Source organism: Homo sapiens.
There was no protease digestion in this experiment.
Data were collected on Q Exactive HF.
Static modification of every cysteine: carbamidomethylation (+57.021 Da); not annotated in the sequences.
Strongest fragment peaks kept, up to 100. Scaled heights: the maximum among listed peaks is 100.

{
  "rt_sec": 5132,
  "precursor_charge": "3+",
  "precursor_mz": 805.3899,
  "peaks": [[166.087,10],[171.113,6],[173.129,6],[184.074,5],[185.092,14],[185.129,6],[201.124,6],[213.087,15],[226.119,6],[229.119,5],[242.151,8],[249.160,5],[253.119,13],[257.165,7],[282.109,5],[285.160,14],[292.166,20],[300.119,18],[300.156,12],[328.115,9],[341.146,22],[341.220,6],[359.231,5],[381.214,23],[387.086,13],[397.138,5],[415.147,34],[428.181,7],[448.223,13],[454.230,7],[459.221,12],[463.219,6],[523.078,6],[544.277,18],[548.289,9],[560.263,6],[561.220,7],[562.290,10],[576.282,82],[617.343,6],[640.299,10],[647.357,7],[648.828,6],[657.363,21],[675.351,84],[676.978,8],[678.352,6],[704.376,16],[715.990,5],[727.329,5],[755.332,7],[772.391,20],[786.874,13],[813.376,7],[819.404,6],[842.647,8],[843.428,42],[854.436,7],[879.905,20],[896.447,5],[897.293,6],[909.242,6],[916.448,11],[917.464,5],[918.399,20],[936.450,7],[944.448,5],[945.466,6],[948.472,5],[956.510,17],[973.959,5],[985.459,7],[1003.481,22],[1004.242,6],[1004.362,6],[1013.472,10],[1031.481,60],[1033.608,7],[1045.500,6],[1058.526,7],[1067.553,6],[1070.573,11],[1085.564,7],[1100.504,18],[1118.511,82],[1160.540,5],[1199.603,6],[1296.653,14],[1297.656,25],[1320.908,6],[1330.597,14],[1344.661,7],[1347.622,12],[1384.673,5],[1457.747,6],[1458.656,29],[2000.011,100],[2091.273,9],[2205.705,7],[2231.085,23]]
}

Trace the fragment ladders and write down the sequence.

Charge 3+ and m/z 805.3899 put the neutral mass of the precursor at 2413.148 Da.

y series, C-terminal end first, starting from the mass of water plus a proton (19.018):
y1 166.087: +147.069 = F
y2 253.119: +87.032 = S
y3 381.214: +128.095 = K
y4 544.277: +163.063 = Y
y5 657.363: +113.086 = L/I
y6 772.391: +115.028 = D
y7 843.428: +71.037 = A
y8 956.510: +113.082 = L/I
y10 1199.603: +243.093 = a mass that would fit D + Q, or E + N, or G + W
y11 1296.653: +97.050 = P
y? 2000.011: +703.358 = unidentified residues
Remaining mass between the last y ion and MH+: 414.14 = unidentified residues

The b ladder begins at 1.007 (a proton) and is read from the N-terminus:
b2 185.092: +184.085 = a mass that would fit P + S
b3 300.119: +115.027 = D
b4 415.147: +115.028 = D
b? 755.332: +340.185 = unidentified residues
b? 918.399: +163.067 = Y
b? 1031.481: +113.082 = L/I
b? 1118.511: +87.030 = S
b? 1330.597: +212.086 = a mass that would fit D + P
b? 1458.656: +128.059 = Q

Between the cleavages of b 1330.597 and y 1199.603, by the precursor mass: 115.04 = D

So far the sequence reads <gap 184.085>DD<gap 340.185>YLSPDQLADLYKSF, with masses in place of the unread parts. L stands for leucine or isoleucine, which have the same mass.

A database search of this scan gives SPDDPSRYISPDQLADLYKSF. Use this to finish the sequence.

184.085 = SP (calculated 184.085)
340.185 = PSR (calculated 340.186)
The peptide's calculated mass is 2413.144 Da.

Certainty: high, 99%
Fragment ions:
- 166.087: y1+
- 173.129: IS-CO internal
- 185.092: b2+
- 185.129: LA internal
- 201.124: IS internal
- 213.087: PD internal
- 229.119: DL internal
- 242.151: QL internal
- 253.119: y2+
- 282.109: b3-H2O+
- 292.166: YK internal
- 300.119: b3+
- 300.156: LAD internal
- 328.115: PDD internal
- 341.146: PDQ internal
- 381.214: y3+
- 397.138: b4-H2O+
- 415.147: b4+
- 428.181: SPDQ internal
- 454.230: PDQL internal
- 463.219: ADLY internal
- 544.277: y4+
- 617.343: PSRYI internal
- 640.299: PDQLAD internal
- 648.828: y11++
- 657.363: y5+
- 704.376: PSRYIS internal
- 755.332: b7+
- 772.391: y6+
- 813.376: b15-NH3++
- 843.428: y7+
- 918.399: b8+
- 956.510: y8+
- 1003.481: a9+
- 1013.472: b9-H2O+
- 1031.481: b9+
- 1067.553: y9-NH3+
- 1100.504: b10-H2O+
- 1118.511: b10+
- 1199.603: y10+
- 1296.653: y11+
- 1330.597: b12+
- 1458.656: b13+
- 2000.011: y17+
- 2231.085: b20-H2O+